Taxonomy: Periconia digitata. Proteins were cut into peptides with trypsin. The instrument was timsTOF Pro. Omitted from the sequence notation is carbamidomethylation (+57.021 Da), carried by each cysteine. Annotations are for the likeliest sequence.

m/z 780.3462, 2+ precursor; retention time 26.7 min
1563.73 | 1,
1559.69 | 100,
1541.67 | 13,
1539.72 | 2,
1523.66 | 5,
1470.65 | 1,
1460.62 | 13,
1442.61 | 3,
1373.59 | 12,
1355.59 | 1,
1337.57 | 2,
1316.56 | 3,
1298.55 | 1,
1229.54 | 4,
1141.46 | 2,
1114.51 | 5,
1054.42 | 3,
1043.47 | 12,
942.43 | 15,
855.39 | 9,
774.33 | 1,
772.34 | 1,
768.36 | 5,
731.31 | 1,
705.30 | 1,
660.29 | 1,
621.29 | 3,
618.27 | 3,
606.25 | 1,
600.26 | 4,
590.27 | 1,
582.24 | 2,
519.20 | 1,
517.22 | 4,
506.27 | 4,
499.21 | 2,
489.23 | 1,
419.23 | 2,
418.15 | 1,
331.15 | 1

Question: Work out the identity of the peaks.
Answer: y3 (419.23), y4 (506.27), y5 (621.29), y6 (768.36), y7 (855.39), y8 (942.43), y9 (1043.47), y10 (1114.51), y11 (1229.54), y12 (1316.56), y13 (1373.59), y14 (1460.62), b6 (517.22), b7 (618.27), b8 (705.30), b11 (1054.42), b12 (1141.46), y12-H2O (1298.55), y13-H2O (1355.59), y14-H2O (1442.61), b6-H2O (499.21), b7-H2O (600.26), b9-H2O (774.33), a6 (489.23), a7 (590.27), p (1559.69)

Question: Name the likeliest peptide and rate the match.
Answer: VSGSDATSSFDSPFR (0.99)

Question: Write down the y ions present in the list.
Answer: y3, y4, y5, y6, y7, y8, y9, y10, y11, y12, y13 and y14.